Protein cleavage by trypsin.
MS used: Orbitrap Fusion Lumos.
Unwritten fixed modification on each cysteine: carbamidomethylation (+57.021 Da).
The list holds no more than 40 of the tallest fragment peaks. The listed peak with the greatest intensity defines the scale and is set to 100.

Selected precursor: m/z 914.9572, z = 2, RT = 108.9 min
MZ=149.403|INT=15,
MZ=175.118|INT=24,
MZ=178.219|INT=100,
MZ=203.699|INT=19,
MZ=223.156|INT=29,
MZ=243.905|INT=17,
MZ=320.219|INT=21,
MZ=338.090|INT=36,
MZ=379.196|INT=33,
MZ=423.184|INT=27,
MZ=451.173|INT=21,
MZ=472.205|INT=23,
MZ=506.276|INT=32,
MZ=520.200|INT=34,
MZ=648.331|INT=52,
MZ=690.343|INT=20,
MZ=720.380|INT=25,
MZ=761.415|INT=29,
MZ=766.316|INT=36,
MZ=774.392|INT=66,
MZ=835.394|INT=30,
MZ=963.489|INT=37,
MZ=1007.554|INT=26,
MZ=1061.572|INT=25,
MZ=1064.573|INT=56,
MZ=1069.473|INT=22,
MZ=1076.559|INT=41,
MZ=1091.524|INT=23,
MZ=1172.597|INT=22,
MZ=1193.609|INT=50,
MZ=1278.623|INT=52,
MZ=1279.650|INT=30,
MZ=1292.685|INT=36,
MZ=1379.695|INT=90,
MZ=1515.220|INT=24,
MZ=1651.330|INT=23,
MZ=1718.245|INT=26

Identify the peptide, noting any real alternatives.
[Gln->pyro-Glu]-QGLPATSDIKDVDSLMR
ID confidence: 0.99

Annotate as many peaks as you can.
y1 (175.118) | y4 (506.276) | y6 (720.380) | y7 (835.394) | y8 (963.489) | y9 (1076.559) | y11 (1278.623) | y12 (1379.695) | y12^2 (690.343) | y14^2 (774.392) | b4 (379.196) | b11-H2O (1091.524) | int(PATSD) (472.205)

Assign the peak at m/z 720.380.
Identity of m/z 720.380: y6 - the last 6 residues (VDSLMR), charge 1+.

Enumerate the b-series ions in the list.
b4.

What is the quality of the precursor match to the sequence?
The calculated m/z equals 914.9591; accordingly, the error equals -2.1 ppm.

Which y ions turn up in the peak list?
y1, y4, y6, y7, y8, y9, y11, y12 and y14.